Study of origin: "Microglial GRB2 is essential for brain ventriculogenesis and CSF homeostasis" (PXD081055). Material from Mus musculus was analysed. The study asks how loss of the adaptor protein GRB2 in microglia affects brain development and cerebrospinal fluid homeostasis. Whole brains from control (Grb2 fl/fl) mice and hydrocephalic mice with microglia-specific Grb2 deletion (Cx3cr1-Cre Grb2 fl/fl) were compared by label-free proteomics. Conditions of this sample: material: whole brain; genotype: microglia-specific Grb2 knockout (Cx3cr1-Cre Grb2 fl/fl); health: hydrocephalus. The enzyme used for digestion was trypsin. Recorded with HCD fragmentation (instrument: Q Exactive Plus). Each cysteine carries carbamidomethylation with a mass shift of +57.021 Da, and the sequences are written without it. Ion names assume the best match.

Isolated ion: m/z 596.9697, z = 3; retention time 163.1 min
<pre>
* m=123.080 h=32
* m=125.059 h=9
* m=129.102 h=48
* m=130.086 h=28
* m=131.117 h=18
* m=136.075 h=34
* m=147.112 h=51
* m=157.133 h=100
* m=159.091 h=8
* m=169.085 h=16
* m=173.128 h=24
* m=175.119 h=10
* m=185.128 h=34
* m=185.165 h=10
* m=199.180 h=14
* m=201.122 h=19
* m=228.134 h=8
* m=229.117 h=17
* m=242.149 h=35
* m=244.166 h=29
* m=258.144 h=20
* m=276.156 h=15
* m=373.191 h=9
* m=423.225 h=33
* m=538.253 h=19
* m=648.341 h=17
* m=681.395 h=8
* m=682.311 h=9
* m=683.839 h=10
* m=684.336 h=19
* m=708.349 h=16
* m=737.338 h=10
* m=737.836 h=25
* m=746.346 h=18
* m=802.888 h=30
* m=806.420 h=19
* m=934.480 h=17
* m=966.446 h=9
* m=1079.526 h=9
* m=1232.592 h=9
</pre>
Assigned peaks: no assignments
Leading candidate: unknown
Measured neutral mass: 1787.887 Da